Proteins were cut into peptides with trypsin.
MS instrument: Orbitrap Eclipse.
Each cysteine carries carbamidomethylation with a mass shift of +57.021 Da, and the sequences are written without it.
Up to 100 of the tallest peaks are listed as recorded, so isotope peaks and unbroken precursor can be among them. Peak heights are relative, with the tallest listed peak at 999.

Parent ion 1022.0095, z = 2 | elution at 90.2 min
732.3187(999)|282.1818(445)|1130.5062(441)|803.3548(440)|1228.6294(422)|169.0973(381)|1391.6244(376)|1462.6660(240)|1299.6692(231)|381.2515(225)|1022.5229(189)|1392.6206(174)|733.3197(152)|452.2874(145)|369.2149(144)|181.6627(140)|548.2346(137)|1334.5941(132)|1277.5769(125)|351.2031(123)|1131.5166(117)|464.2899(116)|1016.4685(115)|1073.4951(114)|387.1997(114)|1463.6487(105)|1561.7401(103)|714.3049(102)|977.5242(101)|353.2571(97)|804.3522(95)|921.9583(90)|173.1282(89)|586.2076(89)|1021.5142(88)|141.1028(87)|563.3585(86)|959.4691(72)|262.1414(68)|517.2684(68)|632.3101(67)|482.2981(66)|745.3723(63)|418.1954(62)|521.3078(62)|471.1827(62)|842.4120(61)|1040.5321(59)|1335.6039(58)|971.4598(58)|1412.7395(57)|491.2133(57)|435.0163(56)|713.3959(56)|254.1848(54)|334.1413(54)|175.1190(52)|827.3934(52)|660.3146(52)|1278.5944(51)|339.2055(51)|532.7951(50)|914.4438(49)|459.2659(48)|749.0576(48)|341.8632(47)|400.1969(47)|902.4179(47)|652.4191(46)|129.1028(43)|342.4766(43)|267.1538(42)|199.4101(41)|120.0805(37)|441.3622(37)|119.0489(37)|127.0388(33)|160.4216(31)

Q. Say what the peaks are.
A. 120.0805 = imm. F; 129.1028 = y1-H2O; 141.1028 = int. PA-CO; 169.0973 = int. PA; 173.1282 = a2; 262.1414 = y2; 282.1818 = int. IPA; 351.2031 = b4-H2O; 369.2149 = b4; 381.2515 = int. PAIV; 452.2874 = int. PAIVA; 464.2899 = b5-H2O; 471.1827 = int. PSGGGD; 482.2981 = b5; 491.2133 = y5; 548.2346 = y6; 563.3585 = b6-H2O; 714.3049 = y8-H2O; 732.3187 = y8; 733.3197 = y8 iso1; 803.3548 = y9; 804.3522 = y9 iso1; 902.4179 = y10; 921.9583 = y22++; 1016.4685 = y12; 1073.4951 = y13; 1130.5062 = y14; 1131.5166 = y14 iso1; 1277.5769 = y15; 1334.5941 = y16; 1335.6039 = y16 iso1; 1391.6244 = y17; 1392.6206 = y17 iso1; 1462.6660 = y18; 1561.7401 = y19

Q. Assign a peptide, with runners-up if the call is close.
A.
1) SIPAIVAGGFGGGGVAPSGGGDDK - 99%

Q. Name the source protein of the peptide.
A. NAD(P) transhydrogenase subunit beta (pntB, P96834), residues 276 to 299.

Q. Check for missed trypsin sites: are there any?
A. There are none.

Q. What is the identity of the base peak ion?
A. It is y8 at m/z 732.3187: the last 8 residues (PSGGGDDK), charge 1+.

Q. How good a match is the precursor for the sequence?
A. By calculation the m/z is 1022.0107, which means an error of -1.2 ppm.